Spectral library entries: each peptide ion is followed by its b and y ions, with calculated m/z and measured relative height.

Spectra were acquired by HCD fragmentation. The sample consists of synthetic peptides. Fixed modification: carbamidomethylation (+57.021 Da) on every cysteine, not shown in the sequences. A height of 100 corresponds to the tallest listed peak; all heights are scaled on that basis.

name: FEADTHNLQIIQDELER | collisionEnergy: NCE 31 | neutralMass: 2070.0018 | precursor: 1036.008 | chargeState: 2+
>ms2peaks
m/z 175.119 (I=39) = y1
m/z 277.118 (I=24) = b2
m/z 304.162 (I=9) = y2
m/z 348.155 (I=3) = b3
m/z 417.246 (I=20) = y3
m/z 463.182 (I=9) = b4
m/z 546.288 (I=57) = y4
m/z 564.230 (I=10) = b5
m/z 661.315 (I=27) = y5
m/z 701.289 (I=51) = b6
m/z 754.397 (I=70) = y12^2
m/z 789.374 (I=63) = y6
m/z 804.921 (I=57) = y13^2
m/z 815.332 (I=60) = b7
m/z 862.434 (I=21) = y14^2
m/z 897.953 (I=60) = y15^2
m/z 902.458 (I=100) = y7
m/z 928.416 (I=49) = b8
m/z 962.474 (I=10) = y16^2
m/z 1015.542 (I=81) = y8
m/z 1056.474 (I=49) = b9
m/z 1143.600 (I=96) = y9
m/z 1169.559 (I=37) = b10
m/z 1256.684 (I=70) = y10
m/z 1282.643 (I=19) = b11
m/z 1370.727 (I=93) = y11
m/z 1410.701 (I=7) = b12
m/z 1507.786 (I=24) = y12
m/z 1525.728 (I=9) = b13
m/z 1608.834 (I=7) = y13
m/z 1723.861 (I=1) = y14
m/z 1896.897 (I=3) = b16
END

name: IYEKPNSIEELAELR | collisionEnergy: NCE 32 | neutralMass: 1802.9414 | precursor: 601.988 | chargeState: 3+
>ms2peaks
m/z 175.119 (I=28) = y1
m/z 277.155 (I=28) = b2
m/z 288.203 (I=33) = y2
m/z 301.187 (I=3) = y5^2
m/z 406.197 (I=7) = b3
m/z 416.714 (I=4) = b7^2
m/z 417.246 (I=34) = y3
m/z 473.256 (I=2) = b8^2
m/z 488.283 (I=99) = y4
m/z 534.292 (I=4) = b4
m/z 537.777 (I=6) = b9^2
m/z 601.367 (I=89) = y5
m/z 635.836 (I=28) = y11^2
m/z 699.883 (I=25) = y12^2
m/z 730.409 (I=66) = y6
m/z 745.388 (I=4) = b6
m/z 764.404 (I=15) = y13^2
m/z 832.420 (I=39) = b7
m/z 845.936 (I=30) = y14^2
m/z 859.452 (I=100) = y7
m/z 945.504 (I=9) = b8
m/z 972.536 (I=9) = y8
m/z 1059.568 (I=6) = y9
m/z 1074.547 (I=7) = b9
m/z 1173.611 (I=6) = y10
m/z 1203.589 (I=9) = b10
m/z 1270.664 (I=46) = y11
END

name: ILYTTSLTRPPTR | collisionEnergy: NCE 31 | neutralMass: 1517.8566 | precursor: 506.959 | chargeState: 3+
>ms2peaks
m/z 175.119 (I=3) = y1
m/z 227.175 (I=8) = b2
m/z 464.272 (I=2) = y8^2
m/z 470.272 (I=4) = y4
m/z 514.796 (I=8) = y9^2
m/z 565.320 (I=20) = y10^2
m/z 646.852 (I=100) = y11^2
m/z 703.394 (I=26) = y12^2
END

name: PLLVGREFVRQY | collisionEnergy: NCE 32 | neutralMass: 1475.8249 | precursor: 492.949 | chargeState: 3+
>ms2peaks
m/z 182.081 (I=7) = y1
m/z 211.144 (I=18) = b2
m/z 324.228 (I=4) = b3
m/z 527.775 (I=8) = y8^2
m/z 577.309 (I=25) = y9^2
m/z 633.851 (I=100) = y10^2
m/z 690.393 (I=54) = y11^2
END

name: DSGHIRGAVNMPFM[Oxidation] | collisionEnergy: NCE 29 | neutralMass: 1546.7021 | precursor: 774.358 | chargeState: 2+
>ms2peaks
m/z 166.053 (I=23) = y1
m/z 313.122 (I=16) = y2
m/z 397.147 (I=6) = b4
m/z 397.699 (I=1) = b8^2
m/z 410.174 (I=100) = y3
m/z 447.233 (I=3) = b9^2
m/z 504.254 (I=30) = b10^2
m/z 510.231 (I=3) = b5
m/z 541.215 (I=12) = y4
m/z 569.775 (I=24) = b11^2
m/z 618.301 (I=12) = b12^2
m/z 644.818 (I=2) = y11^2
m/z 655.258 (I=3) = y5
m/z 666.332 (I=4) = b6
m/z 673.329 (I=2) = y12^2
m/z 691.835 (I=8) = b13^2
m/z 716.845 (I=3) = y13^2
m/z 794.390 (I=5) = b8
m/z 893.459 (I=12) = b9
m/z 1007.502 (I=18) = b10
m/z 1038.486 (I=4) = y9
m/z 1138.542 (I=57) = b11
m/z 1151.570 (I=2) = y10
m/z 1382.663 (I=3) = b13
END

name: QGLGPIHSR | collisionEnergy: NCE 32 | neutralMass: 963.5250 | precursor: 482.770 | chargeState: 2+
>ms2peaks
m/z 175.119 (I=14) = y1
m/z 186.087 (I=21) = b2
m/z 256.651 (I=2) = y4^2
m/z 262.151 (I=36) = y2
m/z 299.171 (I=18) = b3
m/z 305.177 (I=36) = y5^2
m/z 333.688 (I=58) = y6^2
m/z 356.193 (I=3) = b4
m/z 390.230 (I=11) = y7^2
m/z 399.210 (I=68) = y3
m/z 418.741 (I=6) = y8^2
m/z 453.246 (I=1) = b5
m/z 512.294 (I=17) = y4
m/z 609.347 (I=58) = y5
m/z 666.368 (I=100) = y6
m/z 779.452 (I=31) = y7
m/z 790.421 (I=1) = b8
m/z 836.474 (I=18) = y8
END

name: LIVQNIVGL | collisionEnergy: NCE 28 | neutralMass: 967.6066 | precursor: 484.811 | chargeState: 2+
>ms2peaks
m/z 132.102 (I=54) = y1
m/z 189.123 (I=100) = y2
m/z 227.175 (I=18) = b2
m/z 288.192 (I=11) = y3
m/z 326.244 (I=5) = b3
m/z 454.302 (I=10) = b4
m/z 515.319 (I=2) = y5
m/z 568.345 (I=51) = b5
m/z 681.429 (I=40) = b6
m/z 780.498 (I=6) = b7
END

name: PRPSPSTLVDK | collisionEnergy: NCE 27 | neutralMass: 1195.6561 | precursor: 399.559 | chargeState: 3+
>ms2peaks
m/z 147.113 (I=25) = y1
m/z 219.627 (I=21) = b4^2
m/z 237.650 (I=6) = y4^2
m/z 254.161 (I=80) = b2
m/z 262.140 (I=52) = y2
m/z 268.153 (I=13) = b5^2
m/z 288.174 (I=3) = y5^2
m/z 311.669 (I=14) = b6^2
m/z 351.214 (I=2) = b3
m/z 361.208 (I=61) = y3
m/z 380.216 (I=13) = y7^2
m/z 418.735 (I=2) = b8^2
m/z 438.246 (I=100) = b4
m/z 472.258 (I=2) = y9^2
m/z 474.292 (I=37) = y4
m/z 550.309 (I=3) = y10^2
m/z 575.340 (I=34) = y5
m/z 622.331 (I=14) = b6
m/z 662.372 (I=23) = y6
m/z 723.378 (I=14) = b7
m/z 759.425 (I=6) = y7
m/z 836.462 (I=3) = b8
END